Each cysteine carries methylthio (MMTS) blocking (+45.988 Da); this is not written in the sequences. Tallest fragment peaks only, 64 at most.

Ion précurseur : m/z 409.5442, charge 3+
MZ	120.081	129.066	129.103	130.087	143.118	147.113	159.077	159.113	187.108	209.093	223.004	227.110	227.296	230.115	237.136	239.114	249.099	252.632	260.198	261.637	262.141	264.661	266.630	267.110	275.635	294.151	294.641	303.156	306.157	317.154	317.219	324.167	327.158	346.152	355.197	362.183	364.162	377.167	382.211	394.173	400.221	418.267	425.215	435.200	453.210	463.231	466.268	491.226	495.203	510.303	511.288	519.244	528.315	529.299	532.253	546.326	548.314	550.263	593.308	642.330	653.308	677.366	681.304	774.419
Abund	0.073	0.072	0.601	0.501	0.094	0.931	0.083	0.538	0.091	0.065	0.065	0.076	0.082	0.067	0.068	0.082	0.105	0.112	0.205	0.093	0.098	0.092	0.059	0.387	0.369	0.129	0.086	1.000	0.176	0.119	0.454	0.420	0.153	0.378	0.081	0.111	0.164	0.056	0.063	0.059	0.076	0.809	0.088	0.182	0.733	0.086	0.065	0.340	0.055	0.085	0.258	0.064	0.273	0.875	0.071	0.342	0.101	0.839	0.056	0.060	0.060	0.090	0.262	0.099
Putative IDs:
  SVHEPMQTGLK - almost certain
Modifications: none | Precursor mass error: -1.4 ppm | Backbone bonds with an ion: 9 of 10 | Residues whose order the peaks leave open: S1-V2
Peak labels: 129.103: y1-H2O | 130.087: y1-NH3 | 147.113: y1 | 159.077: int(TG) | 159.113: y3^2 | 187.108: b2 | 227.110: b4^2 | 230.115: int(QT) | 237.136: int(VH) | 239.114: int(HE-CO) | 249.099: int(HE-H2O) | 260.198: y2 | 264.661: y5-H2O^2 | 266.630: b5-H2O^2 | 267.110: int(HE) | 275.635: b5^2 | 306.157: b3-H2O | 317.219: y3 | 324.167: b3 | 346.152: int(HEP-H2O) | 364.162: int(HEP) | 400.221: int(QTGL) | 418.267: y4 | 425.215: a4 | 435.200: b4-H2O | 453.210: b4 | 463.231: int(VHEP) | 495.203: int(HEPM) | 528.315: y5-H2O | 529.299: y5-NH3 | 532.253: b5-H2O | 546.326: y5 | 550.263: b5 | 653.308: a6 | 677.366: y6 | 681.304: b6 | 774.419: y7

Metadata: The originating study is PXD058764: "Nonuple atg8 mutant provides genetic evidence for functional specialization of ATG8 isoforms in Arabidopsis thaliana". The biological material was derived from Arabidopsis thaliana. Seedlings in ½ MS or nitrogen-free ½ MS overnight, 50 µM biotin 1 h; streptavidin pull-down, on-bead trypsin digestion; nanoLC C18 120 min gradient, Orbitrap Exploris 480 DDA with FAIMS (CV −45/−60/−75 V). Peptides were generated by digestion with trypsin. The spectra come from Orbitrap Exploris 480, and fragmentation was by HCD.